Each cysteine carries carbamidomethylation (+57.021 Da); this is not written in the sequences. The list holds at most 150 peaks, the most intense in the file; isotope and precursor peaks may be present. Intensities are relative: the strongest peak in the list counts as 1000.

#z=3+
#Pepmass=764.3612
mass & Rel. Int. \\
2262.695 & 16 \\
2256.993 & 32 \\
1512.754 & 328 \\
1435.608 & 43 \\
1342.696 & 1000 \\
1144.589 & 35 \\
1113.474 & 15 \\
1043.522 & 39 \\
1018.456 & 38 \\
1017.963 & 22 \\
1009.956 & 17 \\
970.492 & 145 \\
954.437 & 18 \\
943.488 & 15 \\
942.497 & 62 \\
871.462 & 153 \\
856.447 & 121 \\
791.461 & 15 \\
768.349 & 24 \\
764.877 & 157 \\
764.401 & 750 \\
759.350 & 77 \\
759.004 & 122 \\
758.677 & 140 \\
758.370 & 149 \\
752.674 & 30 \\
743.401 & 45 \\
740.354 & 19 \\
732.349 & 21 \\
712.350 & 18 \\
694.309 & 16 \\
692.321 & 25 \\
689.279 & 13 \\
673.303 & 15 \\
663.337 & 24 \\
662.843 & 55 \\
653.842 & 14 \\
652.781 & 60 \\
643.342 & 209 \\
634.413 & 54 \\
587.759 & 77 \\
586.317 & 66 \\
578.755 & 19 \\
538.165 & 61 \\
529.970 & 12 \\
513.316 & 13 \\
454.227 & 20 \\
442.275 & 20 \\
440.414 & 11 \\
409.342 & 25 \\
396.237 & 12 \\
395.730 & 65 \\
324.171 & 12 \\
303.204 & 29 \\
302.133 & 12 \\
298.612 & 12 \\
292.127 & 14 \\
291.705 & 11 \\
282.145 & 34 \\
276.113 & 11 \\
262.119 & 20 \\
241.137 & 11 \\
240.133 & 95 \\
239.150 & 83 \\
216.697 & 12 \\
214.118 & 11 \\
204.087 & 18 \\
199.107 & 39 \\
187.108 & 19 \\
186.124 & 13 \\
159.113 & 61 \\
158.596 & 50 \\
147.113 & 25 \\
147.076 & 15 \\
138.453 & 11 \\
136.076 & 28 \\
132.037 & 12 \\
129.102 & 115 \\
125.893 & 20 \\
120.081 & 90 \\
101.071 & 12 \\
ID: QKPAQNYDDNFNVNGPGEGVK, 90%
PTMs: none
Molecular formula: C98H147N29O35
Precursor error: +0.1 ppm
Protein: DnaJ homolog subfamily C member 21 (DNAJC21, Q5F1R6)
Position in protein: 391-411
Organism: Homo sapiens
Measured neutral mass: 2290.062 Da
Peak annotations:
643.342 → y7
758.370 → p-H2O+++
970.492 → y10
758.677 → p-NH3+++
856.447 → y9
129.102 → y1-H2O
240.133 → b2-NH3
120.081 → b2-H2O++
239.150 → b2-H2O
587.759 → b10++
586.317 → y6
652.781 → b11-NH3++
1435.608 → b12
1018.456 → y19++ M+1
303.204 → y3
136.076 → immonium Y
147.113 → y1
1017.963 → y19++
578.755 → b10-H2O++
740.354 → y8-NH3
101.071 → a1
241.137 → b2-NH3 M+1

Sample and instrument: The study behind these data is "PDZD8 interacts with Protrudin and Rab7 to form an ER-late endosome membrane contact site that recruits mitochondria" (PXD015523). The sample under study is from Homo sapiens. Recorded for this sample: strain: HCT116; material: cells; treatment: DSP crosslinking; extract: immunoprecipitation, on-bead tryptic digest. The protease here was trypsin. The instrument in this experiment was Q Exactive Plus. These are deconvoluted peaks, so an ion of higher charge, the precursor included, can appear at its 1+ m/z.